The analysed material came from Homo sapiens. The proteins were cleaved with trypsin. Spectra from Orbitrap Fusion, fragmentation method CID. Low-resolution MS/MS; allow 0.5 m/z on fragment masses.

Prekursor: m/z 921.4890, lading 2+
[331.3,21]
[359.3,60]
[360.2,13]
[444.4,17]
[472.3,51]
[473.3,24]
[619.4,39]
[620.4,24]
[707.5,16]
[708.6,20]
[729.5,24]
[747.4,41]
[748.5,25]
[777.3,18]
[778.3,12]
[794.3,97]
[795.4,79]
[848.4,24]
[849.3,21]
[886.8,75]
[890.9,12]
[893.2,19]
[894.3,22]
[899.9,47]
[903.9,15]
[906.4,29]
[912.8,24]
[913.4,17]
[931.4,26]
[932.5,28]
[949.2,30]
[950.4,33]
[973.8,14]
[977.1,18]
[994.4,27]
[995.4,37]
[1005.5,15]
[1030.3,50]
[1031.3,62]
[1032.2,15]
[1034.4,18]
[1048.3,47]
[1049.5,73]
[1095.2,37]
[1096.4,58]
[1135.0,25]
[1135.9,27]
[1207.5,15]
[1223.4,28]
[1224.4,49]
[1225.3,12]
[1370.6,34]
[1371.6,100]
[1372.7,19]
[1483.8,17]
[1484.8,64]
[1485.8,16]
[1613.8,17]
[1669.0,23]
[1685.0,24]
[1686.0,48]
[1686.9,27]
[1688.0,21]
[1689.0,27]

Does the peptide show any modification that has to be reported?
Yes; a TMT 6/10/11-plex tag on the N-terminus.

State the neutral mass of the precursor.
1840.963 Da, calculated as (m/z − 1.00728) × 2.

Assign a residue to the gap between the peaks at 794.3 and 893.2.
For a gap of 98.9, the match is valine (V), with residue mass 99.1.

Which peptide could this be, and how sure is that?
[TMT6plex]-EIFQTTVPYMVER
P(correct): 99%

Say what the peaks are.
a1 (331.3) | b1 (359.3) | b1 13C (360.2) | a2 (444.4) | b2 (472.3) | b3 (619.4) | b4-H2O (729.5) | b4 (747.4) | b4 13C (748.5) | y6-NH3 (777.3) | y6 (794.3) | b5 (848.4) | y7 (893.2) | b6-H2O (931.4) | b6-NH3 (932.5) | b6 (949.2) | y8 (994.4) | b7 (1048.3) | y9 (1095.2) | y10 (1223.4) | y11 (1370.6) | y12 (1483.8)

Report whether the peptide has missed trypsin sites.
None present.

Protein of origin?
Transformation/transcription domain-associated protein (TRRAP, Q9Y4A5), residues 649 to 661.